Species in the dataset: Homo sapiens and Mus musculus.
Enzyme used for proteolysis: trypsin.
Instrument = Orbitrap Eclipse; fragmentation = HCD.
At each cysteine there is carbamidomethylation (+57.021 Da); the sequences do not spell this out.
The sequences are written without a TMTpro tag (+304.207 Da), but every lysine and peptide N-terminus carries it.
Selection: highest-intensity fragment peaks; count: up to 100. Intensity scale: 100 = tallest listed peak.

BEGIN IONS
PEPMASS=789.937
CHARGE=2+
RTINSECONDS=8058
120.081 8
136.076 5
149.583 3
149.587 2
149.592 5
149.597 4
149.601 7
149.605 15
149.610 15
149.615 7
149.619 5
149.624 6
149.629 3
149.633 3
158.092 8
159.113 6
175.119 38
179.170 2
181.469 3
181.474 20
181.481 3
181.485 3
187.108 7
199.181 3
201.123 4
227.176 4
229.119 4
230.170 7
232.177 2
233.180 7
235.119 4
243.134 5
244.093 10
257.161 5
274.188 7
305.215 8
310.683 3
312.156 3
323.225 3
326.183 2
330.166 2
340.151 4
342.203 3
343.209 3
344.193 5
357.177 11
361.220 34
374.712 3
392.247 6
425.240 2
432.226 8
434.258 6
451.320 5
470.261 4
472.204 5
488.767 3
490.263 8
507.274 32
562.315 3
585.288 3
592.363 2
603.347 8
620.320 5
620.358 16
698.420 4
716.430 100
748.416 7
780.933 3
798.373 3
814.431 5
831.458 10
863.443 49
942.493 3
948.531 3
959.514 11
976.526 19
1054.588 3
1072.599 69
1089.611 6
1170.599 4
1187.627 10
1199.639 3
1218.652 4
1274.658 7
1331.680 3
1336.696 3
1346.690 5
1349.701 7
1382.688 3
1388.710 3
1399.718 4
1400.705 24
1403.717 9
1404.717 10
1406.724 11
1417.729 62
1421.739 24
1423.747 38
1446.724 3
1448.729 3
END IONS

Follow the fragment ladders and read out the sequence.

Converting the precursor at m/z 789.937 (2+) to neutral mass gives 1577.859 Da.

Start at 19.018 (water plus a proton) and follow the y series from the C-terminus:
y1 175.119: +156.101 = R
y2 274.188: +99.069 = V
y3 361.220: +87.032 = S
y4 490.263: +129.043 = E
y5 603.347: +113.084 = L/I
y6 716.430: +113.083 = L/I
y7 831.458: +115.028 = D
y8 959.514: +128.056 = Q
y9 1072.599: +113.085 = L/I
y10 1187.627: +115.028 = D
Subtracting the last y ion from MH+: 391.24 = S with the terminal +304.21

b ladder as read from the N-terminus, with a proton (1.007) as the base:
b1 392.247: +391.240 = S with the terminal +304.21
b2 507.274: +115.027 = D
b3 620.358: +113.084 = L/I
b4 748.416: +128.058 = Q
b5 863.443: +115.027 = D
b6 976.526: +113.083 = L/I
b7 1089.611: +113.085 = L/I
b8 1218.652: +129.041 = E
Delta mass, final b ion to full peptide (MH+ minus water): 342.20 = a gap, not read here

For the matched peptide, SDIQDLLESVR, the calculated mass is 1577.859 Da. Telling L from I takes more than these masses.

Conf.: very strong
Fragment assignments: {"158.09": "y1-NH3+", "159.11": "internal SV-CO", "175.12": "y1+", "187.11": "internal SV", "199.18": "internal LL-CO", "201.12": "internal DI-CO", "227.18": "internal LL", "229.12": "internal DI", "243.13": "internal LE", "244.09": "internal QD", "257.16": "y2-NH3+", "274.19": "y2+", "305.22": "cleaved tag", "312.16": "internal LES-H2O", "330.17": "internal LES", "342.20": "internal DLL", "343.21": "y3-H2O+", "344.19": "y3-NH3+", "357.18": "internal DIQ", "361.22": "y3+", "392.25": "b1+", "470.26": "internal IQDL", "472.20": "internal DIQD", "490.26": "y4+", "507.27": "b2+", "592.36": "a3+", "603.35": "y5+", "620.36": "b3+", "698.42": "y6-H2O+", "716.43": "y6+", "748.42": "b4+", "780.93": "prec-H2O++", "814.43": "y7-NH3+", "831.46": "y7+", "863.44": "b5+", "942.49": "y8-NH3+", "948.53": "a6+", "959.51": "y8+", "976.53": "b6+", "1054.59": "y9-H2O+", "1072.60": "y9+", "1089.61": "b7+", "1170.60": "y10-NH3+", "1187.63": "y10+", "1218.65": "b8+"}